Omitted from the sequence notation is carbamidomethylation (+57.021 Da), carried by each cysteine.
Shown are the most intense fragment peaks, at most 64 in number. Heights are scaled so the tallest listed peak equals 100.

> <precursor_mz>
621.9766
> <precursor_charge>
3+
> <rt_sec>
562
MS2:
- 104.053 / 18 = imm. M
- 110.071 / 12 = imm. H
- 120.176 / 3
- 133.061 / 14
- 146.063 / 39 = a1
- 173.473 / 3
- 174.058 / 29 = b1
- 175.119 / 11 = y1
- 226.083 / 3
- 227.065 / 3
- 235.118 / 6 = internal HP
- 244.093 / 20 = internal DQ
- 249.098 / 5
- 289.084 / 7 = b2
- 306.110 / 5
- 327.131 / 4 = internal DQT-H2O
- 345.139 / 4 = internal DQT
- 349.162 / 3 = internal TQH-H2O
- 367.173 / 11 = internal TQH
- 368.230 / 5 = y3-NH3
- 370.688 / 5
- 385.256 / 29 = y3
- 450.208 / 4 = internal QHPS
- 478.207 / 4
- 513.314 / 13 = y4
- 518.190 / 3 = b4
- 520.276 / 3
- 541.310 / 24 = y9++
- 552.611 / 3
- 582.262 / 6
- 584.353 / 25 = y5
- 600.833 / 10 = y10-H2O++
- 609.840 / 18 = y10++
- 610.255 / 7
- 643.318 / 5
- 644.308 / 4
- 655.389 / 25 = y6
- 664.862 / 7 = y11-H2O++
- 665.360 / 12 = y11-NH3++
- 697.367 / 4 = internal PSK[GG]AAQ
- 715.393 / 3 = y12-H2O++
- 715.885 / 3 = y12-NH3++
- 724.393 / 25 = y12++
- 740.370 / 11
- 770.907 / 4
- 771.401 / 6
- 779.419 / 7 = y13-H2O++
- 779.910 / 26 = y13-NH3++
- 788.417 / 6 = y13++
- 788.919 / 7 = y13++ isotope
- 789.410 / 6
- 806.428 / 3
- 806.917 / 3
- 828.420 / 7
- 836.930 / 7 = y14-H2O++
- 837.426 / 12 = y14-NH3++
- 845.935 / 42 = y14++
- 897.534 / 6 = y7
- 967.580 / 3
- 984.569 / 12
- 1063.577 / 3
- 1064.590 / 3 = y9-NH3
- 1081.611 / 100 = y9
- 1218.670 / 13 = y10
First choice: [Acetyl]-MDQTQHPSK[GG]AAQPLR, probability 99%
Elemental formula: C77H126N26O26S | Calculated mass: 1862.9057 Da | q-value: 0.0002 | Protein's organism: Mus musculus | Measured neutral mass: 1862.908 Da

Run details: The sample was sourced from Mus musculus. Conditions of this sample: material: liver tissue; health: hepatocellular carcinoma. The protease here was trypsin. The instrument was Orbitrap Fusion, and the fragmentation method was HCD.